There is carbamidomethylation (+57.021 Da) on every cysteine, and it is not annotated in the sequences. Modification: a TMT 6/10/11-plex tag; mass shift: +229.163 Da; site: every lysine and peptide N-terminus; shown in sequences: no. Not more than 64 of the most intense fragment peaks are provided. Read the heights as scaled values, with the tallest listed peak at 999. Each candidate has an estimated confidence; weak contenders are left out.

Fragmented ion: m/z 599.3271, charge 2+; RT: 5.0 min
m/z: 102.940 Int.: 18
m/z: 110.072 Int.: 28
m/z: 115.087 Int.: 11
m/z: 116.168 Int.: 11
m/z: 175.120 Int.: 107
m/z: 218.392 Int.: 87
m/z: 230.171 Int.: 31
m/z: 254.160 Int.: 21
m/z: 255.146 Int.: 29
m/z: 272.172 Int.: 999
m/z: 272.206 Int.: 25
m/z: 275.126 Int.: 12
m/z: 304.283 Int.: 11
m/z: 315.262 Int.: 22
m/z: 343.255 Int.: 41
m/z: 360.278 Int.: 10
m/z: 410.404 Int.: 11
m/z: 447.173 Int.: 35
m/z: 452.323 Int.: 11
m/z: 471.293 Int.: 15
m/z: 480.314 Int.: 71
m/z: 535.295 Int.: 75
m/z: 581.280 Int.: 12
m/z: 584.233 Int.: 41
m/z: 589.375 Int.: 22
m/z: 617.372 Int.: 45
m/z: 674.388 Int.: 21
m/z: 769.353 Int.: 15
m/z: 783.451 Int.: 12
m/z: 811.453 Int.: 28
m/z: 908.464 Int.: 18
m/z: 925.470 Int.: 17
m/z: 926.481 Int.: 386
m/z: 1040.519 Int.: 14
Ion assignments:
y1 +R 175.120
y2 +P 272.172
y5 +GHD 581.280
b1 +L 343.255
b2 +H 480.314
b3 +H 617.372
b4 +G 674.388
b5 +H 811.453
b6 +D 926.481
y2-18 254.160
y2-17 255.146
b6-18 908.464
a1 315.262
a2 452.323
a3 589.375
internal HH 275.126
internal HGHD 447.173
Imm-H 110.072
intact tag 230.171
Likeliest peptide: LHHGHDPR (firm)
Modifications: only the fixed ones
Chemical formula: C49[13C]4H81N18[15N]O13
Calculated monoisotopic mass: 1196.6366 Da
Mass error: +2.6 ppm
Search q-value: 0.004
Species: Rattus norvegicus
Precursor neutral mass: 1196.640 Da

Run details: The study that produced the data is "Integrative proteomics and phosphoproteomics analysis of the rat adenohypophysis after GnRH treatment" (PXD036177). Biological source: Rattus norvegicus. The sample: material: adenohypophysis; multiplexed conditions: negative control and GnRH (gonadorelin) treated. Proteolytic enzyme: trypsin. The spectra come from Q Exactive HF, and fragmentation was by HCD.